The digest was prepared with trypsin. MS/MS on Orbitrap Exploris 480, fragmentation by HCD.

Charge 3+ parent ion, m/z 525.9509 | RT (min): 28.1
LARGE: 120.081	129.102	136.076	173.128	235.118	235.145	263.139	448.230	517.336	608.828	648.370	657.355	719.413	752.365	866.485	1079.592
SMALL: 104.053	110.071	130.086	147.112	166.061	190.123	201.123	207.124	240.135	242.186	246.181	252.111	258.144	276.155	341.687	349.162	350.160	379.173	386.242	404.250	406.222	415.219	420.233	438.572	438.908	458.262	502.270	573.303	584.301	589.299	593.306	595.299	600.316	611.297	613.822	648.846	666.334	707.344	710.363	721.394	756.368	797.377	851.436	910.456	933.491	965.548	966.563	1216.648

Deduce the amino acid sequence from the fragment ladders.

Precursor record: m/z 525.9509 | charge 3+ | neutral mass 1574.831 Da.

In the y series, reading runs from the C-terminus and begins at water plus a proton (19.018):
y1 147.112: +128.094 = K
y2 276.155: +129.043 = E
y3 404.250: +128.095 = K
y4 517.336: +113.086 = L/I
y5 648.370: +131.034 = M
y6 719.413: +71.043 = A
y7 866.485: +147.072 = F
y8 965.548: +99.063 = V
y9 1079.592: +114.044 = N
y10 1216.648: +137.056 = H
From the last y ion to the whole peptide (MH+): 359.19 = an unassigned stretch

The b series goes from the N-terminus, and its starting value is a proton (1.007):
b2 263.139: +262.132 = a gap (could be V + Y, in either order)
b 611.297: +348.158 = an unassigned stretch
b 710.363: +99.066 = V

Given the precursor mass, the b ion at 263.139 and the y ion at 1216.648 break bonds that are 97.06 apart: P

From these steps alone: <gap 262.132>PHNVFAMLKEK. Any L could be I.

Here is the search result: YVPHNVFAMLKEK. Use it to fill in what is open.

- YV: calculated 262.132, observed 262.132
Its calculated mass is 1574.828 Da, and the precursor gives 1574.831.

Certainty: 99%
Peak assignments:
Imm-M	104.053
Imm-H	110.071
Imm-F	120.081
y1-H2O	129.102
y1-NH3	130.086
Imm-Y	136.076
y1	147.112
int(PH-CO)	207.124
int(PH)	235.118
a2	235.145
int(LK)	242.186
int(HN)	252.111
y2-H2O	258.144
b2	263.139
y2	276.155
int(PHN)	349.162
y3-H2O	386.242
y3	404.250
y10(3+)	406.222
y11(3+)	438.572
y11(3+) M+1	438.908
int(VPHN)	448.230
int(MLKE)	502.270
y4	517.336
int(PHNVF)	595.299
y10-NH3(2+)	600.316
y10(2+)	608.828
b5	611.297
y5	648.370
y11-NH3(2+)	648.846
y11(2+)	657.355
int(PHNVFA)	666.334
b6	710.363
y6	719.413
y7	866.485
b8-H2O	910.456
y8	965.548
y9	1079.592
y10	1216.648